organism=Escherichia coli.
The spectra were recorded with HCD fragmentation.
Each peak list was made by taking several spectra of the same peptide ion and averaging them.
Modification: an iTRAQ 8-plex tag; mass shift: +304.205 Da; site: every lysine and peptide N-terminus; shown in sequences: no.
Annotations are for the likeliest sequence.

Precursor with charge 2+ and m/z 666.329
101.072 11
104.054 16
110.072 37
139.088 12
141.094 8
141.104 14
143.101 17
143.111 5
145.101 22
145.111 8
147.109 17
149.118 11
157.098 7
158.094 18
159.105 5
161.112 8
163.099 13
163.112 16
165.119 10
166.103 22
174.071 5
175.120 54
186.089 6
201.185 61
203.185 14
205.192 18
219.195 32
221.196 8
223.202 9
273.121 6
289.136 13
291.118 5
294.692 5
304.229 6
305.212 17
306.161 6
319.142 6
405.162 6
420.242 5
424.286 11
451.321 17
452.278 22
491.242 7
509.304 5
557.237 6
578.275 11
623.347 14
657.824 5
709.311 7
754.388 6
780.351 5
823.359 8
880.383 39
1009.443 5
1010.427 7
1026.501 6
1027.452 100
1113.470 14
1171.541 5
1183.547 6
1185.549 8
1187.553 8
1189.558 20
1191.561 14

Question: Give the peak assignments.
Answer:
* 175.120 = y1
* 306.161 = y2
* 491.242 = y4
* 578.275 = y5
* 709.311 = y6
* 823.359 = y7
* 880.383 = y8
* 452.278 = b1
* 509.304 = b2
* 623.347 = b3
* 754.388 = b4
* 1026.501 = b7
* 158.094 = y1-NH3
* 289.136 = y2-NH3
* 424.286 = a1
* 657.824 = precursor-NH3(2+)
* 273.121 = int SGQ
* 101.072 = Q immonium
* 104.054 = M immonium
* 305.212 = cleaved tag

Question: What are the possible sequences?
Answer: FGNMSGQMR (firm)